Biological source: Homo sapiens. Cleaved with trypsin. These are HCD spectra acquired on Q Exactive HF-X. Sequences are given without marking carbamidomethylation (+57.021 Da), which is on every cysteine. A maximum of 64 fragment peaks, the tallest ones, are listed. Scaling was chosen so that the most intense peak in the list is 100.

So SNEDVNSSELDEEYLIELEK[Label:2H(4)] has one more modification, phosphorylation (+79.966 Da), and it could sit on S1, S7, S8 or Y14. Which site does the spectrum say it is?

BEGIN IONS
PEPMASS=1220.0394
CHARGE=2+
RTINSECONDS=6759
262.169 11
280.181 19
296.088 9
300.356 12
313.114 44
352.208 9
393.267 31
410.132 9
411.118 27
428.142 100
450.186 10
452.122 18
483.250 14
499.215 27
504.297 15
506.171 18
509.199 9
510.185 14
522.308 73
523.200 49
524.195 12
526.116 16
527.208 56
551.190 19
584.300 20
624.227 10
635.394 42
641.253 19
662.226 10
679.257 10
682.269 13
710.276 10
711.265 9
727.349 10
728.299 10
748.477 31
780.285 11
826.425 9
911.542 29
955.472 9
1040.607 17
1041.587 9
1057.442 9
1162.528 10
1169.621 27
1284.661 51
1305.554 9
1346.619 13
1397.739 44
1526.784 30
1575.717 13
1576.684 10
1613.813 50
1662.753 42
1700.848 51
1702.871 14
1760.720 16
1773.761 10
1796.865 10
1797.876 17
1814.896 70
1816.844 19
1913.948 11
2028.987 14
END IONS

S[Phospho]NEDVNSSELDEEYLIELEK[Label:2H(4)], modified at S1. The fragment evidence, b4 at 526.116, y14 at 1700.848 and y15 at 1814.896, agrees with S1 but not with S7. What is seen for y13 at 1613.813, y14 at 1700.848 and y15 at 1814.896 fits S1 and does not fit S8. With the modification on S1 there is a fit to y10 at 1284.661, y14 at 1700.848 and y15 at 1814.896; with it on Y14 there is not.

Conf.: 99%
Annotated peaks:
262.169 → y2-H2O
280.181 → y2
313.114 → b3-H3PO4
393.267 → y3
428.142 → b4-H3PO4
504.297 → y4-H2O
522.308 → y4
526.116 → b4
527.208 → b5-H3PO4
635.394 → y5
641.253 → b6-H3PO4
748.477 → y6
911.542 → y7
1057.442 → b10-H3PO4
1169.621 → y9
1284.661 → y10
1397.739 → y11
1526.784 → y12
1613.813 → y13
1700.848 → y14
1796.865 → y15-H2O
1797.876 → y15-NH3
1814.896 → y15
1913.948 → y16
2028.987 → y17